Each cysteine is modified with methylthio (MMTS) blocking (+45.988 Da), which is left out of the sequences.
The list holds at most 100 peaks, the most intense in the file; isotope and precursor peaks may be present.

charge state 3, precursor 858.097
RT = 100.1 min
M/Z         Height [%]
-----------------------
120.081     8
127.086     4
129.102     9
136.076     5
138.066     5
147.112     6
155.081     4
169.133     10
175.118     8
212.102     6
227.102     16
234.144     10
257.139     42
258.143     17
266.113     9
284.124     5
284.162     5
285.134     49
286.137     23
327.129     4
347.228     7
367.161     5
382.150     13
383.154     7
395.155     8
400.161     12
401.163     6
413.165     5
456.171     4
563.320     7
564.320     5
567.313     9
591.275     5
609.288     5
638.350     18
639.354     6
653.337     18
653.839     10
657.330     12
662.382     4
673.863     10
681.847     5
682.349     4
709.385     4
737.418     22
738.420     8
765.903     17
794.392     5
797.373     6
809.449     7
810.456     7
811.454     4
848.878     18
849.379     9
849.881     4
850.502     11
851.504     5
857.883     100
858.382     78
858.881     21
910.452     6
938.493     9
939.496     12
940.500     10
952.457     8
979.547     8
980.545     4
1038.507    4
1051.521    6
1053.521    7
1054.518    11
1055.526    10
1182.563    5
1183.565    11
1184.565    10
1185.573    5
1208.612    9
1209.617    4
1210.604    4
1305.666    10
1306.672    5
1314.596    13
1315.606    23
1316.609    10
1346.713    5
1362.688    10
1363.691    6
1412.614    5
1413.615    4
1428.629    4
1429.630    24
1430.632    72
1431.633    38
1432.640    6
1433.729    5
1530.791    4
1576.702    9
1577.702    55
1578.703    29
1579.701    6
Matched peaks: 129.102 (y1-H2O), 136.076 (imm. Y), 147.112 (y1), 234.144 (y2), 266.113 (b3-H2O), 284.124 (b3), 284.162 (y5^2+), 327.129 (int. PN[+0.9840]N), 347.228 (y3), 395.155 (b4-H2O), 413.165 (b4), 456.171 (int. PN[+0.9840]NE), 567.313 (y5), 591.275 (b6-H2O), 609.288 (b6), 638.350 (y6), 639.354 (y6 M+1), 653.337 (y12^2+), 653.839 (y12^2+ M+1), 681.847 (y13^2+), 682.349 (y13^2+ M+1), 737.418 (y7), 738.420 (y7 M+1), 797.373 (b8), 850.502 (y8), 851.504 (y8 M+1), 910.452 (b9), 979.547 (y9), 980.545 (y9 M+1), 1038.507 (b10), 1208.612 (y11), 1209.617 (y11 M+1), 1210.604 (b12), 1305.666 (y12), 1306.672 (y12 M+1), 1362.688 (y13), 1363.691 (y13 M+1), 1433.729 (y14), 1576.702 (b16-NH3)
Shortlist:
1) EGPEPVSTLQTAGPN[+0.9840]NEIVAGYLSK, probability 0.95
2) EGPEPVSTLQTAGPNN[+0.9840]EIVAGYLSK, probability 0.05
Mods: deamidation on N15 | Chemical formula: C112H178N28O41 | Explained intensity: 23% | Bonds covered: 18 of 24 | Organism: Marchantia polymorpha | Stretches of unproven order: E1-P3, P5-V6, S7-T8, N15-N16, G21-Y22

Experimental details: Organism(s): Marchantia polymorpha. Protease used: trypsin. Instrument = Orbitrap Exploris 480; fragmentation = HCD.